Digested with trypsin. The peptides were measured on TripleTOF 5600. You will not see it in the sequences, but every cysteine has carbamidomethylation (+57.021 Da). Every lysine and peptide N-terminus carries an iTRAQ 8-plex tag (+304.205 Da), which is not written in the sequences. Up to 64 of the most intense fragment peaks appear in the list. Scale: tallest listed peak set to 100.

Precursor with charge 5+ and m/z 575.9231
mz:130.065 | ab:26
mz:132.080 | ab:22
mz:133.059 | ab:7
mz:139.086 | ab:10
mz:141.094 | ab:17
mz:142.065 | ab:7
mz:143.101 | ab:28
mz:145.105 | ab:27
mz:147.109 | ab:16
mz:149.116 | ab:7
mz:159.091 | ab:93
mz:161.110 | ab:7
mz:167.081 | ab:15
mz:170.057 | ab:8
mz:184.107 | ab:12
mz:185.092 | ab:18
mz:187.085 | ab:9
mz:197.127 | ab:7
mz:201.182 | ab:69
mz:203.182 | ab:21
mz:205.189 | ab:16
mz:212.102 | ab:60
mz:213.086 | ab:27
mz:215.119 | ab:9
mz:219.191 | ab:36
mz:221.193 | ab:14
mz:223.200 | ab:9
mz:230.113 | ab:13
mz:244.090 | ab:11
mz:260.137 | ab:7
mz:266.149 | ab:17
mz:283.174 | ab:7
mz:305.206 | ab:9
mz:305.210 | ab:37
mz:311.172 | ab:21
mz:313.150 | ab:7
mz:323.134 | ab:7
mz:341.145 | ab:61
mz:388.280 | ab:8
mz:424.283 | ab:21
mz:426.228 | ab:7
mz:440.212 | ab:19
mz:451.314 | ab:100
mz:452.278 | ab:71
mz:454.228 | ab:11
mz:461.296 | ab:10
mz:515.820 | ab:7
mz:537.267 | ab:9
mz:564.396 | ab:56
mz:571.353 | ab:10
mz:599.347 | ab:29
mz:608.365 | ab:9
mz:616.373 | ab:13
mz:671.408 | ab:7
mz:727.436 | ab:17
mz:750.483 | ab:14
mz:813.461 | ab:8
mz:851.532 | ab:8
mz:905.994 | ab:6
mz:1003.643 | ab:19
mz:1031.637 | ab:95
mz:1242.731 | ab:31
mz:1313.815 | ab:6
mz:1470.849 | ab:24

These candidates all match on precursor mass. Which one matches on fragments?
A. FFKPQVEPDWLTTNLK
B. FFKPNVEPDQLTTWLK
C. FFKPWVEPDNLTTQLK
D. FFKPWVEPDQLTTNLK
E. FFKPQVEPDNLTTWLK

B

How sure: confident
Annotated peaks:
W immonium	159.091
internal PN-CO	184.107
internal PD-CO	185.092
internal PN	212.102
internal PD	213.086
internal DQ	244.090
tag ion	305.210
internal PNV	311.172
internal PDQ	341.145
a(1)	424.283
internal PNVE	440.212
y(1)	451.314
b(1)	452.278
internal PDQL	454.228
internal PNVEP	537.267
y(2)	564.396
a(2)	571.353
b(2)	599.347
b(6)++	671.408
y(3)	750.483
y(4)	851.532
b(10)++	905.994
a(3)	1003.643
b(3)	1031.637
b(5)	1242.731
b(7)	1470.849